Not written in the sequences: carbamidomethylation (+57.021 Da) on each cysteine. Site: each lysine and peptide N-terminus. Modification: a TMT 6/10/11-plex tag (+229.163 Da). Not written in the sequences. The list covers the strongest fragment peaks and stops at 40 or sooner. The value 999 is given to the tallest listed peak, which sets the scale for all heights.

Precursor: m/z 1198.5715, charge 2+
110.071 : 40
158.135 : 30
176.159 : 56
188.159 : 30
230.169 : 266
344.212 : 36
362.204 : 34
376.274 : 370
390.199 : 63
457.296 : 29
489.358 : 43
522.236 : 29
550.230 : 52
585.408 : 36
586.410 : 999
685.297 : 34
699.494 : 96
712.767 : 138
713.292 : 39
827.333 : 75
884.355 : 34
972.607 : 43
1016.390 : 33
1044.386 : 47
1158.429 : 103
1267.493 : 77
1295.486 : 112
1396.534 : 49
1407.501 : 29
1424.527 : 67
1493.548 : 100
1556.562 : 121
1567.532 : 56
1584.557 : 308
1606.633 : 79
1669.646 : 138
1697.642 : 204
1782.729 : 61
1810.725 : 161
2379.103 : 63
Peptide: CCYNGCNHECLIPIK 99%
Modifications: only the fixed ones; Formula: C95[13C]8H164N26[15N]2O29S4; Monoisotopic mass: 2395.1311 Da; Mass error: -1.1 ppm; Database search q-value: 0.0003; Source protein: WAP domain-containing protein (NEMVEDRAFT_v1g113727, A7SCV5); Taxon: Nematostella vectensis; Measured neutral mass: 2395.128 Da; Stretches of unproven order: none
Peak annotations:
110.071 : 40 [imm H]
158.135 : 30 [none]
176.159 : 56 [none]
188.159 : 30 [none]
230.169 : 266 [tag ion]
344.212 : 36 [none]
362.204 : 34 [a1]
376.274 : 370 [y1]
390.199 : 63 [b1]
457.296 : 29 [none]
489.358 : 43 [y2]
522.236 : 29 [a2]
550.230 : 52 [b2]
585.408 : 36 [none]
586.410 : 999 [y3]
685.297 : 34 [a3]
699.494 : 96 [y4]
712.767 : 138 [b9^2+]
713.292 : 39 [b3]
827.333 : 75 [b4]
884.355 : 34 [b5]
972.607 : 43 [y6]
1016.390 : 33 [a6]
1044.386 : 47 [b6]
1158.429 : 103 [b7]
1267.493 : 77 [a8]
1295.486 : 112 [b8]
1396.534 : 49 [a9]
1407.501 : 29 [b9-NH3]
1424.527 : 67 [b9]
1493.548 : 100 [none]
1556.562 : 121 [a10]
1567.532 : 56 [b10-NH3]
1584.557 : 308 [b10]
1606.633 : 79 [none]
1669.646 : 138 [a11]
1697.642 : 204 [b11]
1782.729 : 61 [a12]
1810.725 : 161 [b12]
2379.103 : 63 [none]

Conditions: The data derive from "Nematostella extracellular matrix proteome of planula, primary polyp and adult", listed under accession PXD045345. Source species: Nematostella vectensis. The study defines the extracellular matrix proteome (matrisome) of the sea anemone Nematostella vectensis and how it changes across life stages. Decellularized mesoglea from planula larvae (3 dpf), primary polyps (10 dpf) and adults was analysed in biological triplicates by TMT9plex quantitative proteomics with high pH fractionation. Conditions of this sample: material: decellularized mesoglea (extracellular matrix). Digestion protease: trypsin. Instrument of acquisition: Q Exactive.